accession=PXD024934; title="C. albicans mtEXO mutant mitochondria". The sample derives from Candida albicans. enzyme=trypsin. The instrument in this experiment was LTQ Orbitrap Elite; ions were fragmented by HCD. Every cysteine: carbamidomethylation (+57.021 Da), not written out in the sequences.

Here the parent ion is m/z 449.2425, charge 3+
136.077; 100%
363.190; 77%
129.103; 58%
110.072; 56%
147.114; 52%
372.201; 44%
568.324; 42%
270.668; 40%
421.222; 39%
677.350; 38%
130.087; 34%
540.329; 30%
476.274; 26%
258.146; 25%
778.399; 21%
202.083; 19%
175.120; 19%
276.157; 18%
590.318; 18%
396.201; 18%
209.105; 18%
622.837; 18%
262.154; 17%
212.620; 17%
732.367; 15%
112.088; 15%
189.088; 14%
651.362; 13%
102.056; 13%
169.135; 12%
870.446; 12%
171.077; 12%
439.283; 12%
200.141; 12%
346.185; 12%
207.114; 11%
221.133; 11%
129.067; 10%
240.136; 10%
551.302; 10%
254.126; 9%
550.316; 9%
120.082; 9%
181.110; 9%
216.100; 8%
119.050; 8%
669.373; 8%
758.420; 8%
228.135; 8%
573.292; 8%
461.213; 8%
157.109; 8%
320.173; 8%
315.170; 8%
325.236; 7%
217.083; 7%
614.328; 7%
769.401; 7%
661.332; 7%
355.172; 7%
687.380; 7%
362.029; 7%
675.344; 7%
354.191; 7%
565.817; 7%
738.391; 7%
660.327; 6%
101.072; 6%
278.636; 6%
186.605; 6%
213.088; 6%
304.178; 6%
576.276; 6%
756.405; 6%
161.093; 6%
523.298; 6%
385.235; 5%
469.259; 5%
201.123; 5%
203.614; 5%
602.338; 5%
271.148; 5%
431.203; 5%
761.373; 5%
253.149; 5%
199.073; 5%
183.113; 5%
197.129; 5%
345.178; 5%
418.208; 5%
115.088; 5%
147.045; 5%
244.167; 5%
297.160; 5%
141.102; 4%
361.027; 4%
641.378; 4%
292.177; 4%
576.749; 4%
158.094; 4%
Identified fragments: 102.056 (imm(E)), 112.088 (imm(R-NH3)), 129.103 (y1-H2O+), 130.087 (y1-NH3+), 147.114 (y1+), 186.605 (b3++), 199.073 (b2-NH3+), 216.100 (b2+), 258.146 (y2-H2O+), 276.157 (y2+), 297.160 (int(SNI-H2O)), 315.170 (int(SNI)), 345.178 (y3-H2O+), 354.191 (b3-H2O+), 355.172 (b3-NH3+), 363.190 (y3+), 372.201 (b3+), 469.259 (b4+), 476.274 (y4+), 540.329 (a5+), 550.316 (b5-H2O+), 551.302 (b5-NH3+), 565.817 (y10++), 568.324 (b5+), 573.292 (y5-NH3+), 590.318 (y5+), 614.328 (y11-NH3++), 622.837 (y11++), 641.378 (a6+), 651.362 (b6-H2O+), 660.327 (y6-NH3+), 669.373 (b6+), 677.350 (y6+), 738.391 (b7-H2O+), 756.405 (b7+), 761.373 (y7-NH3+), 778.399 (y7+), 870.446 (b8+)
First choice: TNRPVTSNISEK
Estimated confidence: near certain
Mods: none
Elemental formula: C55H96N18O21
Calculated mass: 1344.6997 Da
Precursor error: +4.4 ppm
Bonds covered: 11 of 11
From protein: Mitochondrial fusion and transport protein UGO1 (CAALFM_C504170WA, A0A1D8PNW6)
Position in protein: 39-50
Observed mass: 1344.706 Da